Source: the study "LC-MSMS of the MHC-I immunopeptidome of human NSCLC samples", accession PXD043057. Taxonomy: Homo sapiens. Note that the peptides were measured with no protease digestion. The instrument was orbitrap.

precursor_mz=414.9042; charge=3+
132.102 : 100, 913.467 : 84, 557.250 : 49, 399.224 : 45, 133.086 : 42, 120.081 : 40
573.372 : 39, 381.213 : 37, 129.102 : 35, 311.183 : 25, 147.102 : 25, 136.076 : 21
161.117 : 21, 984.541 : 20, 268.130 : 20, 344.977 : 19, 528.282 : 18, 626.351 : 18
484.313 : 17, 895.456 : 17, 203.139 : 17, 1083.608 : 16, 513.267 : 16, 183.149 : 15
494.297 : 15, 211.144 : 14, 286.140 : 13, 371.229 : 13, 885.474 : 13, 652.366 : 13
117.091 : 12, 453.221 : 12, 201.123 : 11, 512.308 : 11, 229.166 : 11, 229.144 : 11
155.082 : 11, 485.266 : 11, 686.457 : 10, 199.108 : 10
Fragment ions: y1 (132.102), y5 (573.372), y6 (686.457), b3 (311.183), b5 (557.250), b8 (913.467), b8-H2O (895.456), a8 (885.474)
Putative IDs:
* RPGMDLSRVVL, probability 0.99
Mods: none; Elemental formula: C53H95N17O15S; Calculated monoisotopic mass: 1241.6914 Da; Error: -0.5 ppm; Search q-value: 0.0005; Protein match: Oxysterol-binding protein-related protein 5 (OSBPL5, Q9H0X9)